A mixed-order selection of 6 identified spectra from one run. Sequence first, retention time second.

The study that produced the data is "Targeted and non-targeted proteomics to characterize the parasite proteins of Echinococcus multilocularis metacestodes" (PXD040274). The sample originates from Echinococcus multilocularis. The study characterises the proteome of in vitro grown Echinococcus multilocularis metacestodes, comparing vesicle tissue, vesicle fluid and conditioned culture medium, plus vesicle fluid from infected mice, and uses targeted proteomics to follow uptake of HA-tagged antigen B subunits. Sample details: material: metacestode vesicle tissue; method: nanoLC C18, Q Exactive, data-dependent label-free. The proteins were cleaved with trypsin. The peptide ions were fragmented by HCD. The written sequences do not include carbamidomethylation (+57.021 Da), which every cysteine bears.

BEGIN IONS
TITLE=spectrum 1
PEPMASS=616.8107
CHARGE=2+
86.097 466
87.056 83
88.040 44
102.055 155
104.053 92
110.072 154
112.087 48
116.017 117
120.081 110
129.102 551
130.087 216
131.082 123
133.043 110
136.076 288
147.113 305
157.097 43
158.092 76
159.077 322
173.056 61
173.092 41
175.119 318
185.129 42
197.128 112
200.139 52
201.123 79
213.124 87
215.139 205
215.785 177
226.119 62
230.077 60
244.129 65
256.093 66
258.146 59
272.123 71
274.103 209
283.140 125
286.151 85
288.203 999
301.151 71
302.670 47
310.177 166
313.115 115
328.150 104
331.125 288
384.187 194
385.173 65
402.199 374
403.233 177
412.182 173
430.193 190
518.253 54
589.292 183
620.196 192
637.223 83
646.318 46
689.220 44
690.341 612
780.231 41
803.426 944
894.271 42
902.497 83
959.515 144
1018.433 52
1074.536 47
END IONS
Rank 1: TGDGVITADDLR
Match probability: 99%
Assignments: L/I immonium = 86.10 | D immonium = 88.04 | R-NH3 immonium = 112.09 | internal GV-CO = 129.10 | a2 = 131.08 | internal GV = 157.10 | y1-NH3 = 158.09 | b2 = 159.08 | internal GD = 173.06 | internal TA = 173.09 | y1 = 175.12 | internal IT-H2O = 197.13 | internal IT = 215.14 | internal GDG = 230.08 | b3-H2O = 256.09 | internal DGV = 272.12 | b3 = 274.10 | y2 = 288.20 | b4-H2O = 313.12 | b4 = 331.13 | a5 = 402.20 | y3 = 403.23 | b5-H2O = 412.18 | b5 = 430.19 | y4 = 518.25 | y5 = 589.29 | y6 = 690.34 | y7 = 803.43 | y8 = 902.50 | y9 = 959.52 | y10 = 1074.54
Elution time: 25.1 minutes

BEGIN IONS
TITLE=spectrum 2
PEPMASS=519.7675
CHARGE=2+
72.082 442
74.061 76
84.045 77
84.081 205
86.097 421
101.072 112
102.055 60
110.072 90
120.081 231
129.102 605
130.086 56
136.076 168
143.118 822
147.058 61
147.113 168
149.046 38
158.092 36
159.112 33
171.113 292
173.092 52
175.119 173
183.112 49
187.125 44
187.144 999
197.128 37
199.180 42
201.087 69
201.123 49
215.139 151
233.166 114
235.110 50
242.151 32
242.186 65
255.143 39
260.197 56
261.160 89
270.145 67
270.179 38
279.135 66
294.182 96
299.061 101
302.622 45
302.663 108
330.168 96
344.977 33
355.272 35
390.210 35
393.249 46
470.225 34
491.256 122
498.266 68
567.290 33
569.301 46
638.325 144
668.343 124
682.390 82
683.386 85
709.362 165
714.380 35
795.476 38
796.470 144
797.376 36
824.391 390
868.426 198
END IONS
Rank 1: TLDAFTSQR
Match probability: 90%
Assignments: a1 = 74.06 | Q-NH3 immonium = 84.05 | L/I immonium = 86.10 | Q immonium = 101.07 | F immonium = 120.08 | y1-NH3 = 158.09 | y1 = 175.12 | a2 = 187.14 | b2-H2O = 197.13 | b2 = 215.14 | b3 = 330.17 | y3 = 390.21 | y4 = 491.26 | y5 = 638.33 | y6 = 709.36 | y7 = 824.39
Apparently also in the isolation window: IKIIAPPER, 2+, precursor 518.83. Ions: b2 = 242.19 | b3 = 355.27 | y4 = 498.27 | y5 = 569.30 | y6 = 682.39 | y7 = 795.48
Elution time: 22.1 minutes

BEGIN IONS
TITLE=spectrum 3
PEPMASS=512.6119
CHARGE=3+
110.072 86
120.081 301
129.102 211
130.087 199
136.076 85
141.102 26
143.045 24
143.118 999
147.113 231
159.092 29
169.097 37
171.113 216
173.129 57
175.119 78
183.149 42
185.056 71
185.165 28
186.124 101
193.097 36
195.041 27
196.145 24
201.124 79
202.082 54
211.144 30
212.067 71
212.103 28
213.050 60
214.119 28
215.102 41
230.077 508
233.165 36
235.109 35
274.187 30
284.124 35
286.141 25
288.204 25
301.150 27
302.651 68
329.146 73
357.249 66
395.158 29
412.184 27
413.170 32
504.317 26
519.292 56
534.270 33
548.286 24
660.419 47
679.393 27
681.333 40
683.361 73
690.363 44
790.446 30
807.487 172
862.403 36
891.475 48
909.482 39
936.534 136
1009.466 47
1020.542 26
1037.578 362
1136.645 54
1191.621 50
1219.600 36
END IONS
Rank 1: AVDNVTEFRFPIK
Match probability: 99%
Assignments: F immonium = 120.08 | y1-H2O = 129.10 | y1-NH3 = 130.09 | a2 = 143.12 | y1 = 147.11 | b2 = 171.11 | internal VT-CO = 173.13 | internal PI-CO = 183.15 | internal NV-CO = 186.12 | internal VT = 201.12 | internal DN-CO = 202.08 | internal PI = 211.14 | internal NV = 214.12 | internal VD = 215.10 | internal DN = 230.08 | b3 = 286.14 | internal VDN = 329.15 | y3 = 357.25 | y4 = 504.32 | y8^2 = 519.29 | internal TEFR = 534.27 | y5 = 660.42 | y11^2 = 683.36 | y6 = 807.49 | y7 = 936.53 | y8-NH3 = 1020.54 | y8 = 1037.58 | y9 = 1136.65
Elution time: 33.8 minutes

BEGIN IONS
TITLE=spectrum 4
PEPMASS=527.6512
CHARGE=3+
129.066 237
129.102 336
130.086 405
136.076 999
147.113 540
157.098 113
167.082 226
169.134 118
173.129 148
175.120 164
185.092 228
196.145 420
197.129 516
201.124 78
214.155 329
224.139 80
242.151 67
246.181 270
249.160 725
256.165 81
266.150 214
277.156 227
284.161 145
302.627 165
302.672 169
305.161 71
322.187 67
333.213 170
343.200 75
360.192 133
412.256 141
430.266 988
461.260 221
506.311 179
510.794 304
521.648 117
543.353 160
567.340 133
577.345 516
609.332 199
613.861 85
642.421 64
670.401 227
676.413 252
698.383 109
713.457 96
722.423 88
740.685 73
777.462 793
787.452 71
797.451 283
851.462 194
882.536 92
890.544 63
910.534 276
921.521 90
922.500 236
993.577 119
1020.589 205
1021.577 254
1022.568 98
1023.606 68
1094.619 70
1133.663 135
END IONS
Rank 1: QILDRLEAVIPSVK
Match probability: 99%
Assignments: y1-H2O = 129.10 | y1-NH3 = 130.09 | y1 = 147.11 | a2 = 214.16 | b2-H2O = 224.14 | b2 = 242.15 | y2 = 246.18 | internal PSV-H2O = 266.15 | internal PSV = 284.16 | y3 = 333.21 | y4-H2O = 412.26 | y4 = 430.27 | b8-H2O^2 = 461.26 | b9-H2O^2 = 510.79 | p-H2O^3 = 521.65 | y5 = 543.35 | b10-H2O^2 = 567.34 | b5-NH3 = 609.33 | y11^2 = 613.86 | y6 = 642.42 | y12^2 = 670.40 | y7 = 713.46 | b6-NH3 = 722.42 | b7-NH3 = 851.46 | b8-H2O = 921.52 | b8-NH3 = 922.50 | b9-H2O = 1020.59 | b9-NH3 = 1021.58 | b10-H2O = 1133.66
Elution time: 38.9 minutes

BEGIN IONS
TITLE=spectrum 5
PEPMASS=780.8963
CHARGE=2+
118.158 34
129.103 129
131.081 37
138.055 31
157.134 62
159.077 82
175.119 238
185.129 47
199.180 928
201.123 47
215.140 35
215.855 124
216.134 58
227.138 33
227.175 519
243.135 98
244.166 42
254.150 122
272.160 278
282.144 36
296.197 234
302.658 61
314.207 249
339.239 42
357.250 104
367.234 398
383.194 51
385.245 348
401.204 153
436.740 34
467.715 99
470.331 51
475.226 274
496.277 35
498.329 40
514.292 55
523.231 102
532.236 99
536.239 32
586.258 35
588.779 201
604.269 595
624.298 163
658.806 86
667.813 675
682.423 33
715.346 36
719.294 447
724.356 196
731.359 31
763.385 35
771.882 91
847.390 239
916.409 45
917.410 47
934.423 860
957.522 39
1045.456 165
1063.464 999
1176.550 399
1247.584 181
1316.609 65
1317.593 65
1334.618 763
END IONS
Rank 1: IISAIESKDEGNER
Match probability: 99%
Assignments: internal SA-CO = 131.08 | internal AI-CO = 157.13 | internal SA = 159.08 | y1 = 175.12 | internal AI = 185.13 | a2 = 199.18 | internal IS = 201.12 | internal IE-CO = 215.14 | internal SK = 216.13 | b2 = 227.18 | internal IE = 243.14 | internal ISA-H2O = 254.15 | internal ISA = 272.16 | b3-H2O = 296.20 | b3 = 314.21 | a4 = 357.25 | b4-H2O = 367.23 | b4 = 385.25 | internal SAIE = 401.20 | y8^2 = 467.72 | a5 = 470.33 | y4 = 475.23 | b5 = 498.33 | y9-H2O^2 = 523.23 | y9^2 = 532.24 | y5-H2O = 586.26 | y10^2 = 588.78 | y5 = 604.27 | y11^2 = 624.30 | y12-H2O^2 = 658.81 | y12^2 = 667.81 | y13-H2O^2 = 715.35 | y6 = 719.29 | y13^2 = 724.36 | y7 = 847.39 | y8-H2O = 916.41 | y8-H2O M+1 = 917.41 | y8 = 934.42 | b9 = 957.52 | y9-H2O = 1045.46 | y9 = 1063.46 | y10 = 1176.55 | y11 = 1247.58 | y12-H2O = 1316.61 | y12-NH3 = 1317.59 | y12 = 1334.62
Elution time: 18.2 minutes

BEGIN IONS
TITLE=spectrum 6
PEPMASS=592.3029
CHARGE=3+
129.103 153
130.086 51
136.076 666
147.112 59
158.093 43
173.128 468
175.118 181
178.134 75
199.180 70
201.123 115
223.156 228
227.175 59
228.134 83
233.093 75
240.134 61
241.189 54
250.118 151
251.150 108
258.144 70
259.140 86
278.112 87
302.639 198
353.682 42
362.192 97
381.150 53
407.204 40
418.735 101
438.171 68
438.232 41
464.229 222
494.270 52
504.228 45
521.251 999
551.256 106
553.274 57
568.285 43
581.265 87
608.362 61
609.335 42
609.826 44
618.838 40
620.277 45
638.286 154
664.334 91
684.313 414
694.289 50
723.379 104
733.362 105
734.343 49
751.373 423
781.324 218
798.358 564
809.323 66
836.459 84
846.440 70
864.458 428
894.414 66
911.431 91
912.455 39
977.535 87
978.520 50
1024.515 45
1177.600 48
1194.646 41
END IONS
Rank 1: SLDQHGLLINYGGMTR
Match probability: 99%
Assignments: Y immonium = 136.08 | y1-NH3 = 158.09 | a2 = 173.13 | y1 = 175.12 | internal LL-CO = 199.18 | b2 = 201.12 | internal LL = 227.18 | internal IN = 228.13 | internal MT = 233.09 | internal NY-CO = 250.12 | y2-NH3 = 259.14 | internal NY = 278.11 | internal DQH = 381.15 | y3 = 407.20 | internal DQHG = 438.17 | y4 = 464.23 | y5-NH3 = 504.23 | y5 = 521.25 | a5 = 553.27 | b5 = 581.27 | b6-H2O = 620.28 | b6 = 638.29 | y6 = 684.31 | a7 = 723.38 | b7-H2O = 733.36 | b7-NH3 = 734.34 | b7 = 751.37 | y7-NH3 = 781.32 | y7 = 798.36 | a8 = 836.46 | b8-H2O = 846.44 | b8 = 864.46 | y8-NH3 = 894.41 | y8 = 911.43 | b9 = 977.54 | y9 = 1024.52 | y11-NH3 = 1177.60 | y11 = 1194.65
Elution time: 31.8 minutes